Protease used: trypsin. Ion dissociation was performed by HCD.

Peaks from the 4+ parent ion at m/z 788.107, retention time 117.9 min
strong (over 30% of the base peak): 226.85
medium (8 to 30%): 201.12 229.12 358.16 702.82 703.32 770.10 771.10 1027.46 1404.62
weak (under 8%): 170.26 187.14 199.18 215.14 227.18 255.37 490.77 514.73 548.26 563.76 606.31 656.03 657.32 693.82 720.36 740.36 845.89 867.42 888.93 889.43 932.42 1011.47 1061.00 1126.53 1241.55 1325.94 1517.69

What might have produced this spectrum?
{"DLELGGHMASFQSSATIYDVC[+57.0215]FNHFFR": 0.90}

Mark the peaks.
606.31 = y4 | 720.36 = y5 | 867.42 = y6 | 1027.46 = y7 | 1126.53 = y8 | 563.76 = y8^2 | 1241.55 = y9 | 1404.62 = y10 | 702.82 = y10^2 | 1517.69 = y11 | 888.93 = y14^2 | 932.42 = y15^2 | 229.12 = b2 | 358.16 = b3 | 1011.47 = b10 | 693.82 = y10-18^2 | 1061.00 = y17-18^2 | 201.12 = a2 | 187.14 = internal TI-28 | 215.14 = internal TI | 703.32 = y10^2 isotope | 889.43 = y14^2 isotope

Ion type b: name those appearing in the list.
b2, b3 and b10.

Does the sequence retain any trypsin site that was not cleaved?
No.